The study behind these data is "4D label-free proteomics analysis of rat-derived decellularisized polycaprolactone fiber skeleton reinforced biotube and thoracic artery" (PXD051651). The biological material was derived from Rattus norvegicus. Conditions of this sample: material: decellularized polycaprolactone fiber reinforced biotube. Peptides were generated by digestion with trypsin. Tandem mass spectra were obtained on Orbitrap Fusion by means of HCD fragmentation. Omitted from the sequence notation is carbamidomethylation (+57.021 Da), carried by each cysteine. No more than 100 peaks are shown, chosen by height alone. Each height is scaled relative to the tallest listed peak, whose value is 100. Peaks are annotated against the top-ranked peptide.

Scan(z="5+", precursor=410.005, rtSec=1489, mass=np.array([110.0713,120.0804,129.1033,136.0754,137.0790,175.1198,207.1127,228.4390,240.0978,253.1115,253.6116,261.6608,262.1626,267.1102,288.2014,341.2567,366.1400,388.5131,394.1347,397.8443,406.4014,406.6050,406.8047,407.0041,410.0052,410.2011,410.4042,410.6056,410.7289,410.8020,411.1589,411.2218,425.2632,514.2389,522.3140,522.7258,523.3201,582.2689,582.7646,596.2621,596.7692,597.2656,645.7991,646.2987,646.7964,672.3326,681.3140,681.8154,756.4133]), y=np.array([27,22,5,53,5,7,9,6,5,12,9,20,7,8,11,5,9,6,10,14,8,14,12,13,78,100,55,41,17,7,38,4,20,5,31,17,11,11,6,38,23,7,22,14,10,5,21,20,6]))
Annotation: 110.0713 [imm. H], 120.0804 [imm. F], 136.0754 [imm. Y], 137.0790 [imm. Y iso1], 175.1198 [y1], 261.6608 [y4++], 262.1626 [y4++ iso1], 267.1102 [b2], 288.2014 [y2], 397.8443 [b9+++], 406.4014 [precursor-H2O^5], 406.6050 [precursor-NH3^5], 406.8047 [precursor-NH3^5 iso1], 407.0041 [precursor-NH3^5 iso2], 410.0052 [precursor^5], 425.2632 [y3], 522.3140 [y4], 522.7258 [b8++], 523.3201 [y4 iso1], 596.2621 [b9++], 596.7692 [b9++ iso1], 597.2656 [b9++ iso2], 645.7991 [b10++], 646.2987 [b10++ iso1], 646.7964 [b10++ iso2], 681.3140 [b11++], 681.8154 [b11++ iso1], 756.4133 [y6]
Candidate: HEEHERPEFVAYPHLR
Probability: 99%
PTMs: none
Elemental formula: C92H132N28O26
Calculated mass: 2044.9868 Da
Cleavages seen: 9 of 15
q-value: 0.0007
Precursor neutral mass: 2044.989 Da
Stretches of unproven order: H1-E2, E3-E8